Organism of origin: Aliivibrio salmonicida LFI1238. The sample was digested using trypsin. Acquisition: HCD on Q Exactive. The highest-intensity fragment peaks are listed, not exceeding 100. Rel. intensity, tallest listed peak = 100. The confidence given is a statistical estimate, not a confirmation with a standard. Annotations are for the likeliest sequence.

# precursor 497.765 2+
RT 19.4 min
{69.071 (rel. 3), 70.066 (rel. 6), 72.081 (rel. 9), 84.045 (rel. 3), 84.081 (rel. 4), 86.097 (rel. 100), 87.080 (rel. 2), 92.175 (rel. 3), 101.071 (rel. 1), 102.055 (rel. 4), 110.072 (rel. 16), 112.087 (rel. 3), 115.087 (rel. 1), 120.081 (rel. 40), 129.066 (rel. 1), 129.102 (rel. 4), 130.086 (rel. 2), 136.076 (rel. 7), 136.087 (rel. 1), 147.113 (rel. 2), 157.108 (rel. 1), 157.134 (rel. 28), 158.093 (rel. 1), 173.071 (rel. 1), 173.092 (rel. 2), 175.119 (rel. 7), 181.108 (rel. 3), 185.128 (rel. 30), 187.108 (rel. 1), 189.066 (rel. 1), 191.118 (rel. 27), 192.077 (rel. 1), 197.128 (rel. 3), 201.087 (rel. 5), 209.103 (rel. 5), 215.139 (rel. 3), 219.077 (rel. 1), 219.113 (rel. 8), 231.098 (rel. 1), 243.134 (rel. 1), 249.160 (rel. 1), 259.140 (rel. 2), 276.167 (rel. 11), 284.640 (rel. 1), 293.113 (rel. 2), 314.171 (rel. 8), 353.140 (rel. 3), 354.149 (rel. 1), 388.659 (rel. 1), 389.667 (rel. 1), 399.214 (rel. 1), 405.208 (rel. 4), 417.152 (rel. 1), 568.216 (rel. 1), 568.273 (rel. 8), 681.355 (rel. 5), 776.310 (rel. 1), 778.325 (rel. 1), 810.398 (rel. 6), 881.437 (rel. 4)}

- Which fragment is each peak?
  175.119: y1 +R, 276.167: y2 +T, 405.208: y3 +E, 568.273: y4 +Y, 284.640: y4++, 681.355: y5 +L, 810.398: y6 +E, 881.437: y7 +A, 185.128: b2 +IA, 314.171: b3 +E, 157.108: y1-H2O, 158.093: y1-NH3, 259.140: y2-NH3, 157.134: a2, 173.092: AE-CO internal, 201.087: AE internal, 215.139: EL-CO internal, 231.098: ET internal, 243.134: EL internal, 293.113: YE internal, 84.045: imm. E-H2O, 86.097: imm. L/I, 102.055: imm. E, 112.087: imm. R-NH3, 136.076: imm. Y

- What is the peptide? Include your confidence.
  IAELYETR
Match confidence: 99%
Competing matches: none